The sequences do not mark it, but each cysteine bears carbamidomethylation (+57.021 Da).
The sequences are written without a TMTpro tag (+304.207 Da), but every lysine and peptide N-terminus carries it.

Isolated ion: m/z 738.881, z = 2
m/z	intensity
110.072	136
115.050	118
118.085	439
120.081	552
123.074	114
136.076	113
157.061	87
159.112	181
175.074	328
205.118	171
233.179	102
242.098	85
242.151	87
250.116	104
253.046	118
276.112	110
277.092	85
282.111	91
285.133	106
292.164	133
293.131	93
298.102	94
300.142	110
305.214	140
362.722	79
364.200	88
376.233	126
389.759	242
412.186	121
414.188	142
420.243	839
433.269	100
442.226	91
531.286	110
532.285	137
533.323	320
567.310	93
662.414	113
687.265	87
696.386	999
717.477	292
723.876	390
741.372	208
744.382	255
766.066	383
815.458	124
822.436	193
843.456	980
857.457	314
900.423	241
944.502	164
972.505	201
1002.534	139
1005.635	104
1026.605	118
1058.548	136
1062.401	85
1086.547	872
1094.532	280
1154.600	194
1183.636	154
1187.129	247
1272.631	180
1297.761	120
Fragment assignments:
* 118.085 = y1 +V
* 205.118 = y2 +S
* 420.243 = b1 +D
* 533.323 = b2 +L
* 696.386 = b3 +Y
* 843.456 = b4 +F
* 972.505 = b5 +E
* 1086.547 = b7 +GG
* 1272.631 = b9 +VS
* 815.458 = a4
* 944.502 = a5
* 1058.548 = a7
* 115.050 = int. GG
* 120.081 = immonium F
* 136.076 = immonium Y
* 305.214 = whole tag
Matches:
  DLYFEGGVSSV (prob. 0.99)
Mods: only the fixed ones
Formula: C61[13C]7H102N12[15N]2O22
Calculated mass: 1475.7469 Da
Matched intensity: 46%
Bond coverage: 8 of 10
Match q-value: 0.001
Protein match: F-actin-capping protein subunit beta (CAPZB, P47756)

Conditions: Species: Homo sapiens. Experimental condition: run type: fraction series; material: spinal cord tissue; extract: high-pH reversed-phase peptide fraction; fraction: 57. The proteins underwent trypsin digestion. The spectra come from Orbitrap Astral, and fragmentation was by HCD.